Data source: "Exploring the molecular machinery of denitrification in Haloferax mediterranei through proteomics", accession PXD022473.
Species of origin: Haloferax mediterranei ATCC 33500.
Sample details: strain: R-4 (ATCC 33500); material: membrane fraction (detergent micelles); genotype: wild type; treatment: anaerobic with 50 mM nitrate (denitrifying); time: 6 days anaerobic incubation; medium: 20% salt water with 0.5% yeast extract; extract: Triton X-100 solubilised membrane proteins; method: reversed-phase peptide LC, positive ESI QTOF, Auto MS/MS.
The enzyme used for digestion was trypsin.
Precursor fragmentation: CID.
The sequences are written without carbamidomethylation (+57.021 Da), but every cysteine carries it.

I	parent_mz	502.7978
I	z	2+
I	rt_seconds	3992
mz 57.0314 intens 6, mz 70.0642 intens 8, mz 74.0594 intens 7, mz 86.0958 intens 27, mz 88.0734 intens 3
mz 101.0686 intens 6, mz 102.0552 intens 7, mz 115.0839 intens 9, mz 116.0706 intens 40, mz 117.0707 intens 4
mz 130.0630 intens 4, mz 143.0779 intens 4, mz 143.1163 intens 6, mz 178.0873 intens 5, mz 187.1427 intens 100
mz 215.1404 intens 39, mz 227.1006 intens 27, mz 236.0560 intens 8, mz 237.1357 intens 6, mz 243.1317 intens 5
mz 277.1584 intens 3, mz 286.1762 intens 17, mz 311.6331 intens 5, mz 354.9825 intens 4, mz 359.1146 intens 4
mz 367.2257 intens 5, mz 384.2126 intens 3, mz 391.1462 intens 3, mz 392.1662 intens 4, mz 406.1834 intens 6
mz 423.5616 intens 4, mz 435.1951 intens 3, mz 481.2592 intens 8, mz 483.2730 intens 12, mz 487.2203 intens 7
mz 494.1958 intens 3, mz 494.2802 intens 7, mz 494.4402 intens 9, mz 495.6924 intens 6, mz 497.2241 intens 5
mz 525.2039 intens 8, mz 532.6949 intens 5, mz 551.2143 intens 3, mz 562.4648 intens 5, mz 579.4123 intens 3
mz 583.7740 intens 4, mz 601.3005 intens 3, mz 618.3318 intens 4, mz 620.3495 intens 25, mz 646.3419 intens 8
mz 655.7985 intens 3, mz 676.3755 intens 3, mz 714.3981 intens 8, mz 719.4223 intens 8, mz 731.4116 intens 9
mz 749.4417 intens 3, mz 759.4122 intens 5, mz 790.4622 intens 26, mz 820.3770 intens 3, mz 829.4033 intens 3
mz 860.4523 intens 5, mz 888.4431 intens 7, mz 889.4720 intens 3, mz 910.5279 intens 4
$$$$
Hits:
- TIAVFNAIR	fairly confident
Molecular formula: C46H77N13O12
Monoisotopic mass: 1003.5815 Da
Precursor mass error: -0.4 ppm
Backbone bonds with an ion: 3 of 8
Protein's organism: Haloferax mediterranei
Order taken from the database: T1-I2, F5-R9
Annotated peaks:
620.3495 y5
719.4223 y6 +V
790.4622 y7 +A
215.1404 b2 +TI
286.1762 b3 +A
74.0594 a1
187.1427 a2
494.2802 parent-NH3(2+)
86.0958 imm. L/I